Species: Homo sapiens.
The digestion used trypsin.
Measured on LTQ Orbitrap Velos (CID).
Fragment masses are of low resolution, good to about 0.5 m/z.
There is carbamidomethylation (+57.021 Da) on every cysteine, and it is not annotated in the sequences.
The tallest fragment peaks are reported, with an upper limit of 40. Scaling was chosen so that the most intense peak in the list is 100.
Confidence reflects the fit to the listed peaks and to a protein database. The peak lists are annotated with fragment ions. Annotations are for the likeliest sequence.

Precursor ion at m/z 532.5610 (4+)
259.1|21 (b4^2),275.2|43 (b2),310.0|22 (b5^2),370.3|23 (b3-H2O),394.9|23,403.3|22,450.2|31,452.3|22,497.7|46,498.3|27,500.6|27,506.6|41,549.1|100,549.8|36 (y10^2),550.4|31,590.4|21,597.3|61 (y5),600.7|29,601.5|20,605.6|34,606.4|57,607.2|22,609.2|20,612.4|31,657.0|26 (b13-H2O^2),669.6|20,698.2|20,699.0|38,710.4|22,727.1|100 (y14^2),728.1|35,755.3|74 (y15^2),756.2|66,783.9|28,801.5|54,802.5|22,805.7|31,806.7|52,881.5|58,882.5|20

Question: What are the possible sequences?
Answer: {"HHIETGGGQLPAK[Label:2H(4)]LSSLFVK[Label:2H(4)]": "secure, 99%"}

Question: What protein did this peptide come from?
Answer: Stalled ribosome sensor GCN1 (GCN1, Q92616), residues 2538 to 2557.

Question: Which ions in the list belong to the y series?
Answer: y5, y10, y14 and y15.